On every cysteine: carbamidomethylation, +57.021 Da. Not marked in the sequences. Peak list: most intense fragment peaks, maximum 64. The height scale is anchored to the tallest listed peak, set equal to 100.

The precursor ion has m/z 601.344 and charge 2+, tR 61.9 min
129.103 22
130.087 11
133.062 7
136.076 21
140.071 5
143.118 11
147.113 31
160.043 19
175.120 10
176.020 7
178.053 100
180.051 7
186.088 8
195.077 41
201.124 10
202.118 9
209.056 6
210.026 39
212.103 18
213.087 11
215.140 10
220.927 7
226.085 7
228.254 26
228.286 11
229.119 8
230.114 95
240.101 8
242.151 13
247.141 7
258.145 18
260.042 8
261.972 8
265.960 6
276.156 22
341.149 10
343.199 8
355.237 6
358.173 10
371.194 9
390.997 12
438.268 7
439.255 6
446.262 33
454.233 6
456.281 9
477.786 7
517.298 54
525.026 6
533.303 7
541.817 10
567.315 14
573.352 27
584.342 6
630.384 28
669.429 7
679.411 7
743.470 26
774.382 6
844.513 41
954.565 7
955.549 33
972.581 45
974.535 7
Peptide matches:
1. TQQTLIAGIEK | almost certain
Modified residues: none
Explained intensity: 54%
Precursor neutral mass: 1200.673 Da
What each peak is: b2 (230.114), y5 (517.298), y9 (972.581), y8 (844.513), y4 (446.262), y9-NH3 (955.549), y1 (147.113), y6 (630.384), y7 (743.470), y1-H2O (129.103), y2 (276.156), b2-H2O (212.103), y2-H2O (258.145), int(IAG) (242.151), b2-NH3 (213.087), y1-NH3 (130.087), b3-NH3 (341.149), y10-H2O²⁺ (541.817), b3 (358.173), int(TL) (215.140), int(AGIE) (371.194), a2 (202.118), int(QTLI) (456.281), int(QTL) (343.199), y9-H2O²⁺ (477.786), y9-H2O (954.565), int(LIAG) (355.237)

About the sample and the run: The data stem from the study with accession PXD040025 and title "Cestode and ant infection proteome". In terms of species, the sample is from Temnothorax nylanderi. Haemolymph in ammonium bicarbonate, reduced (DTT), alkylated (iodoacetamide), LysC/trypsin digested, C18 StageTip; nanoLC 50 cm C18, 90 min gradient, Orbitrap Exploris 480 Top20 DDA with HCD. Proteins were digested with trypsin. Tandem mass spectra were obtained by HCD.